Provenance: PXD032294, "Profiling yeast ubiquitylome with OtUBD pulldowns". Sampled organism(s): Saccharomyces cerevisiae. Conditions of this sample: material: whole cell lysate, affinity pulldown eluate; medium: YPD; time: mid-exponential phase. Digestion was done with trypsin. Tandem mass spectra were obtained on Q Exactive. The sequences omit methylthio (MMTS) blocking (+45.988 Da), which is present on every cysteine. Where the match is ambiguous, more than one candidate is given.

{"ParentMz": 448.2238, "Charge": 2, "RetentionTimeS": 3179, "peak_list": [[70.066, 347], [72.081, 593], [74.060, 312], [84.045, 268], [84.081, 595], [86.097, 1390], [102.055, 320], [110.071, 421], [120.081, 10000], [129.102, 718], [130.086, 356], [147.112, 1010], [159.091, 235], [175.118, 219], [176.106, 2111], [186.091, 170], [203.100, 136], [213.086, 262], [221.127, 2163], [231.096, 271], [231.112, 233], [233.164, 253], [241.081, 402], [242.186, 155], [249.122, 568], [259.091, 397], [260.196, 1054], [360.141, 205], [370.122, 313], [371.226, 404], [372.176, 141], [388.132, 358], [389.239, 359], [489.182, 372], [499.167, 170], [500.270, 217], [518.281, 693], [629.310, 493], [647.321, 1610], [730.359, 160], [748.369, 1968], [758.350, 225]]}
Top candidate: FTEEEIK
Assignment confidence: 0.60
Could also be: FTEEELK [0.35]
Leucine and isoleucine cannot be told apart here.
Precursor neutral mass: 894.433 Da
Peak annotations, taking the likeliest candidate: 147.112 [y1]; 260.196 [y2]; 389.239 [y3]; 518.281 [y4]; 647.321 [y5]; 748.369 [y6]; 249.122 [b2]; 129.102 [y1-18]; 130.086 [y1-17]; 242.186 [y2-18]; 371.226 [y3-18]; 500.270 [y4-18]; 629.310 [y5-18]; 730.359 [y6-18]; 231.112 [b2-18]; 221.127 [a2]; 203.100 [internal TE-28]; 213.086 [internal TE-18]; 231.096 [internal TE]; 241.081 [internal EE-18]; 259.091 [internal EE]; 360.141 [internal TEE]; 370.122 [internal EEE-18]; 372.176 [internal EEI]; 388.132 [internal EEE]; 489.182 [internal TEEE]; 74.060 [immonium T]; 84.045 [immonium E-18]; 84.081 [immonium K-17]; 86.097 [immonium L/I]; 102.055 [immonium E]; 120.081 [immonium F]